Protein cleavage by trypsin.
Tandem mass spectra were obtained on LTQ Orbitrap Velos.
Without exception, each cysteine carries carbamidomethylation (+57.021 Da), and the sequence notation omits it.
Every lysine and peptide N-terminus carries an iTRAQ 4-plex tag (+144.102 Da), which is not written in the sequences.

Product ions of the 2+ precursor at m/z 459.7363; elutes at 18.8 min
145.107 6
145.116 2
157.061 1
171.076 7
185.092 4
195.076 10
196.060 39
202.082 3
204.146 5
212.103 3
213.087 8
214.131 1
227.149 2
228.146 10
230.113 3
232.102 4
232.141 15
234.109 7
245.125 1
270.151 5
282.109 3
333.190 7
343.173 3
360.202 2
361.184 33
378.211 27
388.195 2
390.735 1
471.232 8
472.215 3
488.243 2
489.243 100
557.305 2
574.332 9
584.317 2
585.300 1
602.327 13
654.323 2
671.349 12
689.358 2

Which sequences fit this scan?
SEQLSNP
Confidence in the match: 0.98

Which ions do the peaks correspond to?
y2 (230.113), b1 (232.141), b2 (361.184), b3 (489.243), b4 (602.327), b5 (689.358), y2-H2O (212.103), y2-NH3 (213.087), b2-H2O (343.173), b3-H2O (471.232), b3-NH3 (472.215), b4-H2O (584.317), b4-NH3 (585.300), b5-H2O (671.349), a1 (204.146), a2 (333.190), a4 (574.332), internal-SN (202.082)

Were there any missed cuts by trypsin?
None present.

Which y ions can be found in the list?
y2.

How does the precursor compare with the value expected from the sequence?
m/z calculated: 459.7361. Resulting error: +0.5 ppm.